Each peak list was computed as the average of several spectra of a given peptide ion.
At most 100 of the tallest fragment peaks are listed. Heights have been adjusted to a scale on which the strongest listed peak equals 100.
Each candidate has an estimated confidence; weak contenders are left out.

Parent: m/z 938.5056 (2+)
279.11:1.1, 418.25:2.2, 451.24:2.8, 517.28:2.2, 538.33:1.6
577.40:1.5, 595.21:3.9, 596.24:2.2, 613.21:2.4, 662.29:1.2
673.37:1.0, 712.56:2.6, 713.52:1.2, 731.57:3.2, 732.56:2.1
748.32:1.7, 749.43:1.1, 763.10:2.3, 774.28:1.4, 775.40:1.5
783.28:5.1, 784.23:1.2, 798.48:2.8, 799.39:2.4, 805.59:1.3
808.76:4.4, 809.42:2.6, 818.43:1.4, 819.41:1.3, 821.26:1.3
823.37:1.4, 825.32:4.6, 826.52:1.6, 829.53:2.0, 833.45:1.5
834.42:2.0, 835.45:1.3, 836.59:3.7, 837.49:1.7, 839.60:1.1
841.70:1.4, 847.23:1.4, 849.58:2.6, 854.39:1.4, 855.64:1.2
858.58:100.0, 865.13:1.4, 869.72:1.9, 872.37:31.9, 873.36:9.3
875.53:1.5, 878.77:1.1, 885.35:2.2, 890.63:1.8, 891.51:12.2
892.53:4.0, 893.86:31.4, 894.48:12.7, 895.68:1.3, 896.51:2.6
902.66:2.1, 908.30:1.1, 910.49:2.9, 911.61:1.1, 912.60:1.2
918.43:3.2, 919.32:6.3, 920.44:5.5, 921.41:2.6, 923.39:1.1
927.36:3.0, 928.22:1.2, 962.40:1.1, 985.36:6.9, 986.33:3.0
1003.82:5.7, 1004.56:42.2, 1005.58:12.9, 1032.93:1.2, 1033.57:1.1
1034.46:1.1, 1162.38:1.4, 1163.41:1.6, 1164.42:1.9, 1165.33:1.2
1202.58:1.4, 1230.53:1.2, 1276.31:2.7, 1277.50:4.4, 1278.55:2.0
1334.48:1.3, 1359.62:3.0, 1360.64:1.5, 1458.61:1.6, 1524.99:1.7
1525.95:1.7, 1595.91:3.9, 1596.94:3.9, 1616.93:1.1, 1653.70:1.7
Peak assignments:
872.37: y8
985.36: y9
418.25: b1
891.51: b5
1004.56: b6
873.36: y8 iso1
892.53: b5 iso1
986.33: y9 iso1
1005.58: b6 iso1
Matches:
  [iTRAQ8plex]-LVC[Carbamidomethyl]TLLPEEEQVAA, confident, 99%
Modified residues: an iTRAQ 8-plex tag on the N-terminus and carbamidomethylation on C3
Calculated monoisotopic mass: 1874.9966 Da
Protein: Glycine dehydrogenase (decarboxylating) 1, mitochondrial (GLDP1, Q94B78)
Position in protein: 1020-1033
Organism: Arabidopsis thaliana
Order not shown by the fragments: V2-L5, P7-A14

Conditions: organism=Arabidopsis thaliana. The data were collected using CID fragmentation. Fragment tolerance: 0.5 m/z.